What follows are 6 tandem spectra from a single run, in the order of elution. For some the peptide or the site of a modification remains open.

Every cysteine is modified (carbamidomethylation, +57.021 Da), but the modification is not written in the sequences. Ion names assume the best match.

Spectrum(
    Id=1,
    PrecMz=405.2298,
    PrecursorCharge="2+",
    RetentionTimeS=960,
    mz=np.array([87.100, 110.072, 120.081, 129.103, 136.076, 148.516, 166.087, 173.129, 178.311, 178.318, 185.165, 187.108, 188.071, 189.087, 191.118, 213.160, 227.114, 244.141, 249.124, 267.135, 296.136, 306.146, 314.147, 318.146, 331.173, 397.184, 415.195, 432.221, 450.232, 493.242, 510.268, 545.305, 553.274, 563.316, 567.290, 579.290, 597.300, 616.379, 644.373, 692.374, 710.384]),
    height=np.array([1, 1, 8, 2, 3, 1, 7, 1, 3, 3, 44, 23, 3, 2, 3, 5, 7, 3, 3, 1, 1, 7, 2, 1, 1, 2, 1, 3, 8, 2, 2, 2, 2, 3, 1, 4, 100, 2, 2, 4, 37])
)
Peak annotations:
597.300,y5
185.165,a2
710.384,y6
120.081,F immonium
166.087,y1
213.160,b2
692.374,y6-H2O
579.290,y5-H2O
244.141,internal SR
249.124,y2-H2O
432.221,internal SRST
510.268,y4
616.379,a6
189.087,internal ST
644.373,b6
493.242,y4-NH3
267.135,y2
331.173,internal SRS
Leading candidate: VISRSTF - 90%
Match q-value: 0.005; Organism: Homo sapiens; Order taken from the database: R4-S5

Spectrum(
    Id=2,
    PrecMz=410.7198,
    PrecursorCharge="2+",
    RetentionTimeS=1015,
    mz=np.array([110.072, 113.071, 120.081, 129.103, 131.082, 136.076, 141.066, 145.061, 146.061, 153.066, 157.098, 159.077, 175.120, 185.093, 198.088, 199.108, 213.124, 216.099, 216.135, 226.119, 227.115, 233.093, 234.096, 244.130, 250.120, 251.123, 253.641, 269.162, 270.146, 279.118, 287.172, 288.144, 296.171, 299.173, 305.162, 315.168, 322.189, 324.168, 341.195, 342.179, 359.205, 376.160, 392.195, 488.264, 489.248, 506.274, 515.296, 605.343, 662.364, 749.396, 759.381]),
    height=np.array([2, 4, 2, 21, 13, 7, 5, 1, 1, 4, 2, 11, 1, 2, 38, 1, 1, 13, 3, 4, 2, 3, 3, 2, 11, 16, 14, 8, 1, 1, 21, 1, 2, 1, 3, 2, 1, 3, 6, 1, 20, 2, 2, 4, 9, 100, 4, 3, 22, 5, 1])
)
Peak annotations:
506.274,y4
198.088,b3-H2O
662.364,y6
129.103,internal GV-CO
287.172,a4
253.641,y4^2
216.099,b3
131.082,a2
159.077,b2
489.248,y4-NH3
341.195,internal PSR
141.066,b2-H2O
749.396,y7
488.264,y4-H2O
226.119,internal SGV-H2O
305.162,y2-NH3
605.343,y5
315.168,b4
244.130,internal SGV
392.195,y3-NH3
185.093,internal PS
157.098,internal GV
120.081,F immonium
322.189,y2
145.061,internal SG
Leading candidate: ASGVPSRF - 95%
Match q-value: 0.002; Order taken from the database: P5-S6, R7-F8

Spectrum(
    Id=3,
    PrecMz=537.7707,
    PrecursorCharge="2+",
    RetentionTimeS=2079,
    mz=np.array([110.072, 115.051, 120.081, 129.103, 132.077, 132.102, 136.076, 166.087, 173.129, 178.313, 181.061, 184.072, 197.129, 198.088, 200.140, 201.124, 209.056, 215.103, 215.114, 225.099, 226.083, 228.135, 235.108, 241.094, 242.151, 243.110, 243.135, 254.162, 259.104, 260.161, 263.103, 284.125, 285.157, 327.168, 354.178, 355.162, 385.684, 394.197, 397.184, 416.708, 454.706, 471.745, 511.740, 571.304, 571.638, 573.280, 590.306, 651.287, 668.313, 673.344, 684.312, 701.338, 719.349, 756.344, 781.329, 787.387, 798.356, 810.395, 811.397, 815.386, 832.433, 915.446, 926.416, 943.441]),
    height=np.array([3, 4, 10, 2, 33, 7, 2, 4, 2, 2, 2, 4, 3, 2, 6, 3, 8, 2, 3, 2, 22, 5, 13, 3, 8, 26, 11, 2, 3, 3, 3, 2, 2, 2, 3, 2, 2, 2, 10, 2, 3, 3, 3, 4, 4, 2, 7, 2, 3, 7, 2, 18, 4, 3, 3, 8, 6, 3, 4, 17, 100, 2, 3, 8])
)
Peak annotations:
832.433,y7
243.110,b2
226.083,b2-NH3
701.338,internal PRDGFQ
815.386,b7
243.135,y2-NH3
120.081,F immonium
943.441,b8
242.151,y2-H2O
787.387,a7
132.102,y1
798.356,b7-NH3
215.114,a2
668.313,b6
260.161,y2
926.416,b8-NH3
471.745,y8-H2O^2
915.446,a8
573.280,internal PRDGF
254.162,internal PR
651.287,b6-NH3
225.099,b2-H2O
Leading candidate: NQPRDGFQL - 85%; anything else - 15%
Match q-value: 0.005; Organism: Homo sapiens; Order taken from the database: N1-Q2, P3-G6

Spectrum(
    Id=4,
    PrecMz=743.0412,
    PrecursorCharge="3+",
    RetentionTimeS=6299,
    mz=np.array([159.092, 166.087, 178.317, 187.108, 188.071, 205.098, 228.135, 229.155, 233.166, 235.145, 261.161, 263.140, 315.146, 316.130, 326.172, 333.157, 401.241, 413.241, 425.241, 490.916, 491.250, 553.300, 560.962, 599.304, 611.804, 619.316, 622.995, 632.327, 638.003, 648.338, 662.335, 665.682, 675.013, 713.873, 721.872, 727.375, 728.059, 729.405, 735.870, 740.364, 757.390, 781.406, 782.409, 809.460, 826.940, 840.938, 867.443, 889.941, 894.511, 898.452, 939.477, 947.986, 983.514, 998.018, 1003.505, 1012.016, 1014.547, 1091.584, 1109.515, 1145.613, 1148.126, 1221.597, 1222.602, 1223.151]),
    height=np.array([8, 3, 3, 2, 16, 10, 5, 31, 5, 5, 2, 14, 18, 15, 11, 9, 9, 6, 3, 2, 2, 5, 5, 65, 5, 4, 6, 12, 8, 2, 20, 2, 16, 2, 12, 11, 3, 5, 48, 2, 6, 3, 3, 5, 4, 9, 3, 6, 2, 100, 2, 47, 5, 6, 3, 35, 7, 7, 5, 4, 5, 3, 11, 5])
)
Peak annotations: none
Leading candidate: unassigned

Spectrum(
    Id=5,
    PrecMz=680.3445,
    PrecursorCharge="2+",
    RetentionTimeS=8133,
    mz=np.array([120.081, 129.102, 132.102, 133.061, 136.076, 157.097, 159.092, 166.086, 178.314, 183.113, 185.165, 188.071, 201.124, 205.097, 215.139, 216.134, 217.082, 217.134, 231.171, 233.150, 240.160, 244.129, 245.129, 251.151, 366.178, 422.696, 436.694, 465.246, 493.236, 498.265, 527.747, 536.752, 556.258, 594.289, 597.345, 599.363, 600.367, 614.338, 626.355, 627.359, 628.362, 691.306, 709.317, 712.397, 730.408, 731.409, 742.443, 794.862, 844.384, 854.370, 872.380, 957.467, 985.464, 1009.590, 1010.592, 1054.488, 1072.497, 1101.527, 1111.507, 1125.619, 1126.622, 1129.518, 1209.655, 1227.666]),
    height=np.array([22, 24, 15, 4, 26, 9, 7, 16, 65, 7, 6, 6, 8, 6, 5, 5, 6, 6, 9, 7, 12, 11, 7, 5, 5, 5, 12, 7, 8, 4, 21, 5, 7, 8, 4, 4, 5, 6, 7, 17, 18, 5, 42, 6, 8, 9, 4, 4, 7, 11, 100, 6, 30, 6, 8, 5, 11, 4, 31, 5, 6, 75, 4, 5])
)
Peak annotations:
872.380,b7
1129.518,b10
709.317,b6
1111.507,b10-H2O
985.464,b8
136.076,Y immonium
129.102,internal GV-CO
527.747,b9-H2O^2
132.102,y1
436.694,b7^2
854.370,b7-H2O
1072.497,b9
244.129,internal SGV
231.171,y2
157.097,internal GV
594.289,b5
201.124,internal LS
493.236,b8^2
465.246,b4
183.113,internal LS-H2O
556.258,b10-H2O^2
844.384,a7
957.467,a8
1054.488,b9-H2O
536.752,b9^2
251.151,b2
691.306,b6-H2O
366.178,b3
1101.527,a10
Leading candidate: HLDVEDYLSGVL - 99%
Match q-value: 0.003; Organism: Homo sapiens; Order taken from the database: H1-L2

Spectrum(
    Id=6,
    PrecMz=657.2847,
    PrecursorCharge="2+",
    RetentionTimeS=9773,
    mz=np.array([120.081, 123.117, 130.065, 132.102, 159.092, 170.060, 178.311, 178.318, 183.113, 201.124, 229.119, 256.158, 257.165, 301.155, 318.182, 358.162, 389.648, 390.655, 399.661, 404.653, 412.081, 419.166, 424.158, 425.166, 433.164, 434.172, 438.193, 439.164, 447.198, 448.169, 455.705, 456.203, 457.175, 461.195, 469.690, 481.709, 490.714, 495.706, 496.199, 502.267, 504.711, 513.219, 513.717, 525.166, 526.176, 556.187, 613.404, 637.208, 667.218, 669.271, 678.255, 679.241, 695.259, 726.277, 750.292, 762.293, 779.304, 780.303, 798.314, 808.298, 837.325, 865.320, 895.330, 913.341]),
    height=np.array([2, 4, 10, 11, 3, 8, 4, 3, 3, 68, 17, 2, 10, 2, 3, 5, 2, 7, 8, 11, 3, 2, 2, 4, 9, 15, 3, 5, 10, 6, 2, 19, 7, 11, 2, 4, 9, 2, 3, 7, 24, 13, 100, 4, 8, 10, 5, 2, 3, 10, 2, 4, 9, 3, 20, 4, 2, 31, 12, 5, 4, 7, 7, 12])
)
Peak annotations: none
Leading candidate: no peptide assigned

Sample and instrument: The sample comes from Homo sapiens. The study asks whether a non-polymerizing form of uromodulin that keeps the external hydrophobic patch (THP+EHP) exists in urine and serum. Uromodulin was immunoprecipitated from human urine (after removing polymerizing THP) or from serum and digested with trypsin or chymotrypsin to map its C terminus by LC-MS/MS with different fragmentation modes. Sample details: method: Orbitrap Fusion Lumos, chymotrypsin digest, EThcD. The sample was digested using chymotrypsin. Fragmentation = HCD.